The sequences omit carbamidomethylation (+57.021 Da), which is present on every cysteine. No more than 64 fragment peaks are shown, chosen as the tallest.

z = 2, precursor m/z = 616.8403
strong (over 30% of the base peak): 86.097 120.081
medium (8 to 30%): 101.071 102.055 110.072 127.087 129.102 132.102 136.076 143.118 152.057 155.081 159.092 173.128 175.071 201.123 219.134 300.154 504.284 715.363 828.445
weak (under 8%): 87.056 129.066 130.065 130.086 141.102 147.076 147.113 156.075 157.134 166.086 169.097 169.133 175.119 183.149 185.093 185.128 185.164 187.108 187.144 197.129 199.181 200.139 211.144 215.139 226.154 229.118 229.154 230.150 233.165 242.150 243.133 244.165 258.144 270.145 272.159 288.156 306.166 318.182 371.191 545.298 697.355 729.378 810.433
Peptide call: VPSVSSSALVSSL, probability 99%
Elemental formula: C53H93N13O20
Theoretical neutral mass: 1231.6660 Da
Mass error: +0.1 ppm
Intensity explained: 36%
Bonds covered: 6 of 12
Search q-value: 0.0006
Neutral mass: 1231.666 Da
Specificity: one end was not made by the enzyme
Stretches of unproven order: V1-P2, S3-A8
Marked peaks: y1 = 132.10, y2 = 219.13, y3 = 306.17, b2 = 197.13, b8 = 715.36, b9 = 828.45, y2-H2O = 201.12, y3-H2O = 288.16, b8-H2O = 697.36, b9-H2O = 810.43, a2 = 169.13, int(SAL) = 272.16, int(PSVS) = 371.19, immonium L/I = 86.10

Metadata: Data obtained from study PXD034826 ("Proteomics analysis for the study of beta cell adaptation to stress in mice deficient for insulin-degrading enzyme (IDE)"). Species sampled: Mus musculus. Sample conditions: strain: NOD; material: pancreatic islets. The protease here was trypsin. Source instrument: timsTOF. Peaks come from MaxQuant's processed lists, in which most multiply charged fragments are given as 1+.